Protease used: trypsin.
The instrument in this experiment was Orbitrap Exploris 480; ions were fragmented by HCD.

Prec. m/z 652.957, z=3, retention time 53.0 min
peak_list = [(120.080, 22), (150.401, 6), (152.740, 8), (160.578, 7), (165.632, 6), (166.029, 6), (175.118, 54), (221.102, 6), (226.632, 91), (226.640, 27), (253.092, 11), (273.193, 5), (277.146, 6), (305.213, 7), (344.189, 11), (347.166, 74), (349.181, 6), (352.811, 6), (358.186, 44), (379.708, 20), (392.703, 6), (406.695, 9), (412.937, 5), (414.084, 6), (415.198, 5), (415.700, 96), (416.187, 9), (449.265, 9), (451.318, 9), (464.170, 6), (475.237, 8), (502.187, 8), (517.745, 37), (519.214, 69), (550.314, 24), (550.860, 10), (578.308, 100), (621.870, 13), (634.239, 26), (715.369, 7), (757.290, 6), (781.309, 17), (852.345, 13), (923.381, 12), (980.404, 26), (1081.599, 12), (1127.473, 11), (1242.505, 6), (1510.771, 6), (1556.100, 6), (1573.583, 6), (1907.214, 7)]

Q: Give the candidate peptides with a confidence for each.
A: [+304.2071]-SGEHDFGAAFDGDGDR (0.99)

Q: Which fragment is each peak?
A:
imm(F) 120.08
y1 175.12
internal HD 253.09
whole tag 305.21
y3 347.17
b4-H2O++ 349.18
b4++ 358.19
b5-H2O++ 406.70
b5++ 415.70
b2 449.27
y5-NH3 502.19
b7++ 517.75
y5 519.21
a3 550.31
b3 578.31
y6 634.24
b4 715.37
y7 781.31
y8 852.35
y9 923.38
y10 980.40
y11 1127.47
y12 1242.51

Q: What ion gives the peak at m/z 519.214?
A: That's y5 at m/z 519.214, in other words the last 5 residues (GDGDR), charge 1+.

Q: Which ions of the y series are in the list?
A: y1, y3, y5, y6, y7, y8, y9, y10, y11 and y12.

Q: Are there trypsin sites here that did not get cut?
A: None present.